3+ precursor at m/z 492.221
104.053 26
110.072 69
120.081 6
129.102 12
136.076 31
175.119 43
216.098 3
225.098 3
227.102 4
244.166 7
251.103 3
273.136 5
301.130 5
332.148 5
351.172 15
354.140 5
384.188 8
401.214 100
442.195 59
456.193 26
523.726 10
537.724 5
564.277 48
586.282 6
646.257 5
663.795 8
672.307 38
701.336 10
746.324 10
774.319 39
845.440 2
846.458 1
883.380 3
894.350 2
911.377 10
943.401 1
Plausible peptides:
1. MGDREGQHYPER | confident
PTMs: none; Elemental formula: C60H91N21O21S; Calculated mass: 1473.6419 Da; Bond coverage: 7 of 11; Protein: Scaffold attachment factor B1 (Safb, D3YXK2); Location: 794-805; Taxon: Mus musculus; Neutral mass: 1473.641 Da; Specificity: one end was not made by the enzyme
Identified fragments: [(104.053, "immonium M"), (110.072, "immonium H"), (136.076, "immonium Y"), (175.119, "y1"), (227.102, "internal PE"), (273.136, "internal HY-CO"), (301.130, "internal HY"), (351.172, "y5^2"), (384.188, "y3-NH3"), (401.214, "y3"), (456.193, "b8^2"), (537.724, "b9^2"), (564.277, "y4"), (586.282, "y9^2"), (646.257, "b6"), (663.795, "y11-NH3^2"), (672.307, "y11^2"), (701.336, "y5"), (746.324, "a7"), (774.319, "b7"), (883.380, "a8"), (894.350, "b8-NH3"), (911.377, "b8")]

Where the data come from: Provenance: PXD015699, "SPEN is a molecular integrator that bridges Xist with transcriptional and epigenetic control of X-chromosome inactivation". The biological source of the sample is Mus musculus. Experimental condition: material: nuclear extract; extract: GFP-trap immunoprecipitate. The sample was digested using trypsin. Which instrument and fragmentation? Q Exactive HF-X and HCD.